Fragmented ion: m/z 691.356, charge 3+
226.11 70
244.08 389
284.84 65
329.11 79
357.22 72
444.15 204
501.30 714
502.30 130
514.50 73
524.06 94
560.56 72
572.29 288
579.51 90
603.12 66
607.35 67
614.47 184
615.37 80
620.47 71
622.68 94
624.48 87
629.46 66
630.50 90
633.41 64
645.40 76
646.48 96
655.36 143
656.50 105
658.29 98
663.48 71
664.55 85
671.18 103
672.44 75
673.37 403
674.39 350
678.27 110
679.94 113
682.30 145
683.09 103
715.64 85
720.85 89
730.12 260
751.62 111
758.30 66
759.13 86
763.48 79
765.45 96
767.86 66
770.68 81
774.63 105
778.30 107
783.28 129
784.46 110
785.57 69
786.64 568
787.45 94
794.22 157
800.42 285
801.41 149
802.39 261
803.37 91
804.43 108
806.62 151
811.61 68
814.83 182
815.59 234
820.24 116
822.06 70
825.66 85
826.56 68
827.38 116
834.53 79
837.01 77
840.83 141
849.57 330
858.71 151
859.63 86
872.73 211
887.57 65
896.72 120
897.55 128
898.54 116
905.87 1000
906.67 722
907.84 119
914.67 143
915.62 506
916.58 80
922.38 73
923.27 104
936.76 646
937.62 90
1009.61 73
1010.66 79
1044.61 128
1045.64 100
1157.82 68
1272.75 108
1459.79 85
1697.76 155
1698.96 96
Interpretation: SLQDGATEILDEWLGSIPK (confident, 99%)
Molecular formula: C92H146N22O32; Theoretical neutral mass: 2071.0474 Da; Share of listed intensity explained: 48%; Bond coverage: 10 of 18; Order taken from the database: S1-L2, D4-T7, D11-E12, L14-S16, P18-K19
Peak identities: 226.11 [y2-H2O]; 244.08 [y2]; 329.11 [b3]; 357.22 [y3]; 444.15 [b4 or y4]; 501.30 [y5 or b5]; 572.29 [b6 or b11^2]; 579.51 [y10^2]; 614.47 [y6]; 615.37 [y6 M+1]; 645.40 [a7]; 655.36 [b7-H2O]; 673.37 [b7]; 720.85 [b13-H2O^2]; 730.12 [b13^2]; 786.64 [y14^2 or b14^2]; 800.42 [y7]; 801.41 [y7 M+1]; 802.39 [b8]; 803.37 [b8 M+1]; 814.83 [b15^2 or y15^2]; 849.57 [b16-H2O^2]; 858.71 [b16^2]; 872.73 [y16^2]; 905.87 [b17-H2O^2]; 936.76 [y17^2]; 1010.66 [b10-H2O]; 1044.61 [y9]; 1045.64 [y9 M+1]; 1157.82 [y10]; 1272.75 [b12]

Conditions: Recorded for this sample: run type: fraction series; organism: Methanosaeta and Candidatus Velamenicoccus archaeovorus (enrichment culture); material: cells; medium: methanogenic medium with limonene as carbon source; fraction: gel slice 10. The protease used was trypsin. Recorded with CID fragmentation (instrument: LTQ Orbitrap Velos). Low-resolution MS/MS; allow 0.5 m/z on fragment masses.